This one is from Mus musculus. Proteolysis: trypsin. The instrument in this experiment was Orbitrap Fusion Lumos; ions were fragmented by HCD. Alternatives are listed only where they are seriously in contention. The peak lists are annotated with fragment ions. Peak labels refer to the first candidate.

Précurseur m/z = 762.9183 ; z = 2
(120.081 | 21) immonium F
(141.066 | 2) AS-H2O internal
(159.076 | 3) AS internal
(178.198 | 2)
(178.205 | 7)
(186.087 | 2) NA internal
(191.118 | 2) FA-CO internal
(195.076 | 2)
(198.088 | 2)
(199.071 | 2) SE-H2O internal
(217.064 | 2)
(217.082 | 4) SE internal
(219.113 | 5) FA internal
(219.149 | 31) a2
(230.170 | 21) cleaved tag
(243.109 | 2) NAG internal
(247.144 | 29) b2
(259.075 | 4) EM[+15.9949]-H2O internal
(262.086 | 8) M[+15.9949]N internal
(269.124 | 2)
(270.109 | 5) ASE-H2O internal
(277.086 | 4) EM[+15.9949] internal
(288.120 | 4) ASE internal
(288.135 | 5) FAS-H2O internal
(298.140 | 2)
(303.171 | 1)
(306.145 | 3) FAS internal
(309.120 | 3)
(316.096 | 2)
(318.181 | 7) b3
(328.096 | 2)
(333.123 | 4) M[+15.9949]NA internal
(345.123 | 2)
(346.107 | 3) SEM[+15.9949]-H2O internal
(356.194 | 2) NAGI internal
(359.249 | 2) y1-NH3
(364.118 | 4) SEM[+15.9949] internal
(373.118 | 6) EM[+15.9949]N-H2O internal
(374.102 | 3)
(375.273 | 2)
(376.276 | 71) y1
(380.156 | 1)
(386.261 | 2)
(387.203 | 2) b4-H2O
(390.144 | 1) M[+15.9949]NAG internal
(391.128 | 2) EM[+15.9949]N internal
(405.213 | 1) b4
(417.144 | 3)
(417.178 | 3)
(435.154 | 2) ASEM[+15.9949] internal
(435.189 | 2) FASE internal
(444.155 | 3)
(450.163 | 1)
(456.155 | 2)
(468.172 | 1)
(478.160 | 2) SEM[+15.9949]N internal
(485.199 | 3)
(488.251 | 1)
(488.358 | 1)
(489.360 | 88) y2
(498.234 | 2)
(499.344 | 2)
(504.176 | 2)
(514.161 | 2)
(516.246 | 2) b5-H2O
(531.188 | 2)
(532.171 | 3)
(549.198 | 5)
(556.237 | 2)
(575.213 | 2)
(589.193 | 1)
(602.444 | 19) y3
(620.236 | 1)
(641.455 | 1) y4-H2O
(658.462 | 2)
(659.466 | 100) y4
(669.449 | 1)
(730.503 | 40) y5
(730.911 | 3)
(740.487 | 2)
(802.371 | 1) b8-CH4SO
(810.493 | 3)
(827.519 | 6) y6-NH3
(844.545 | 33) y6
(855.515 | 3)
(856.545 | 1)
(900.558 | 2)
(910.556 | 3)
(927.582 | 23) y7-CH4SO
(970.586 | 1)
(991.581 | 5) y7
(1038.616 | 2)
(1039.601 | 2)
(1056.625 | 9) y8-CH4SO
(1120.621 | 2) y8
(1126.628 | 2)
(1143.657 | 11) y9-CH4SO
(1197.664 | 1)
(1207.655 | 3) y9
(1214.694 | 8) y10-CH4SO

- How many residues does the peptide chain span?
  The peptide is 12 residues long.

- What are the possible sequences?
  VFASEM[+15.9949]NAGIIK[+229.1629]
Match probability: 99%

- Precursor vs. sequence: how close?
  theoretical_mz=762.9183; error=0.0 ppm.

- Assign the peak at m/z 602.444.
  mz=602.444; ion=y3; description=the last 3 residues (IIK), charge 1+

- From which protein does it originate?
  Leucine--tRNA ligase, cytoplasmic (Lars1, Q8BMJ2), residues 798 to 809.

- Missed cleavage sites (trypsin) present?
  No missed cleavages.